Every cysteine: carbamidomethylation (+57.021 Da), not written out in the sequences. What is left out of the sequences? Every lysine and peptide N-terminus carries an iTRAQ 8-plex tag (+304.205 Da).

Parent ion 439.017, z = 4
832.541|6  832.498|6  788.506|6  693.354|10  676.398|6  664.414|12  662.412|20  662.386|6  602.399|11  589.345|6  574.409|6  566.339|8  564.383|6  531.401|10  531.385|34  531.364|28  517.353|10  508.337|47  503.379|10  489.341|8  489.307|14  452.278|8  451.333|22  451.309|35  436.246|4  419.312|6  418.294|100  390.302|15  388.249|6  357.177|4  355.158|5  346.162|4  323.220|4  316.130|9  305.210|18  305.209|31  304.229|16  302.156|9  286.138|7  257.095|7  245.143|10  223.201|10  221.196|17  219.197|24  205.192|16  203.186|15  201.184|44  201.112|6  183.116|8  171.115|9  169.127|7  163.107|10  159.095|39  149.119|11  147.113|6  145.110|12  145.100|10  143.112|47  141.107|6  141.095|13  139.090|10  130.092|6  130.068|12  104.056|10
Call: LLMLGLDNAGK, 0.95
Calculated mass: 1752.0429 Da
Explained intensity: 28%
Bonds covered: 5 of 10
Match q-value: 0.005
Species: Felis catus
Precursor neutral mass: 1752.039 Da
Assignments: y2 at 508.337; b1 at 418.294; b2 at 531.385; b3 at 662.412; b5 at 832.541; y4-NH3 at 676.398; a1 at 390.302; a2 at 503.379; internal-GLD at 286.138; whole tag at 305.210

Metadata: The sample was obtained from Felis catus. Sample conditions: time: 7 days post-infection. For digestion, trypsin was used. Measurements were performed with TripleTOF 5600 as the instrument.